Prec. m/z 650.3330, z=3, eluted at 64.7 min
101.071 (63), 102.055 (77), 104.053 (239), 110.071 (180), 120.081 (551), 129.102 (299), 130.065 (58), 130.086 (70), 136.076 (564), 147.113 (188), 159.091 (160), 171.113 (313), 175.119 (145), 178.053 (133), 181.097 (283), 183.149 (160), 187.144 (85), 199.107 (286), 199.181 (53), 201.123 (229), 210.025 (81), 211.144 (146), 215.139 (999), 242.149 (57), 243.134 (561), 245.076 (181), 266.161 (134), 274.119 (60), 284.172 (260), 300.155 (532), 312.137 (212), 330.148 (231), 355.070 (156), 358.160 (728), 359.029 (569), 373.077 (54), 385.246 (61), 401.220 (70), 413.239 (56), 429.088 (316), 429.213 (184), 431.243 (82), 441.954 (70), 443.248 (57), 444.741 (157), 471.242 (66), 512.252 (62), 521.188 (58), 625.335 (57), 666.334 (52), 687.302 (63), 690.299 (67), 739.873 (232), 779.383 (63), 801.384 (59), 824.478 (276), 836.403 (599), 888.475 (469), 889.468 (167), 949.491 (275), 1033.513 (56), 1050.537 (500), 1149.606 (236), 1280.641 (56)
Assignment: IEDLPTMVTLGNSFFHK
ID confidence: firm, 99%
Modified residues: none
Chemical formula: C89H137N21O26S
Calculated mass: 1947.9764 Da
Explained intensity: 64%
Backbone bonds with an ion: 12 of 16
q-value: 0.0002
Taxon: Felis catus
Observed mass: 1947.977 Da
Peak labels: a2 = 215.139, b3 = 358.160, y7 = 836.403, b2 = 243.134, immonium F = 120.081, y9 = 1050.537, internal-LG = 171.113, y1-H2O = 129.102, internal-PT = 199.107, internal-PT-H2O = 181.097, y8 = 949.491, y2 = 284.172, immonium M = 104.053, y10 = 1149.606, y13^2 = 739.873, internal-PTM = 330.148, internal-VT = 201.123, internal-PTM-H2O = 312.137, y1 = 147.113, internal-PTMV = 429.213, internal-ED = 245.076, immonium H = 110.071, internal-LP-CO = 183.149, internal-LP = 211.144, y2-H2O = 266.161, y3 = 431.243, immonium E = 102.055, y1-NH3 = 130.086, b4 = 471.242, y6 = 779.383, a4 = 443.248, y11 = 1280.641, y9-NH3 = 1033.513

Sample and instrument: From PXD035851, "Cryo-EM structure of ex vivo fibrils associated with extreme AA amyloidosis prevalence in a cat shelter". The sample derives from Felis catus. Proteins were cut into peptides with trypsin. Fragmentation: HCD; instrument: Q Exactive.